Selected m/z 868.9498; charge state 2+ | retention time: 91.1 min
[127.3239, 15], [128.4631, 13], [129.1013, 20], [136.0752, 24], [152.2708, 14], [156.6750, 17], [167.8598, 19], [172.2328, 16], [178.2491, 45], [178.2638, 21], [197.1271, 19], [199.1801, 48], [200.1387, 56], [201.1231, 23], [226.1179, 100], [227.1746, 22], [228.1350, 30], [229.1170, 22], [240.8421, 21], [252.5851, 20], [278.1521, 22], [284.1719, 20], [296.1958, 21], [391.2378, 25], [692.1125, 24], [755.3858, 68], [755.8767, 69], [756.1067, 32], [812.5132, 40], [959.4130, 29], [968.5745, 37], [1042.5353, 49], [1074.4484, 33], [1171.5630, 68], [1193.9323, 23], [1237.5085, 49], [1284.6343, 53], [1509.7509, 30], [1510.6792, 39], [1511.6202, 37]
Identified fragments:
y2: 278.1521
y3: 391.2378
y9: 1042.5353
y10: 1171.5630
y11: 1284.6343
y13: 1509.7509
y13²⁺: 755.3858
b2: 228.1350
y1-H2O: 129.1013
a2: 200.1387
Imm-Y: 136.0752
Suggested sequence: NLPQIEYSSNSLIMK
Confidence: highly likely, 90%
Also possible: none
PTMs: none
Molecular formula: C76H125N19O25S
Theoretical neutral mass: 1735.8815 Da
Precursor error: +2.1 ppm
Explained intensity: 33%
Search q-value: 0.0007
Precursor neutral mass: 1735.885 Da
Order not fixed by the main ion series: N1-L2, P3-Q4, Y7-L12, M14-K15

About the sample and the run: The sample: organism: Saccharomyces cerevisiae. The protease used was trypsin. Fragmentation mode: HCD.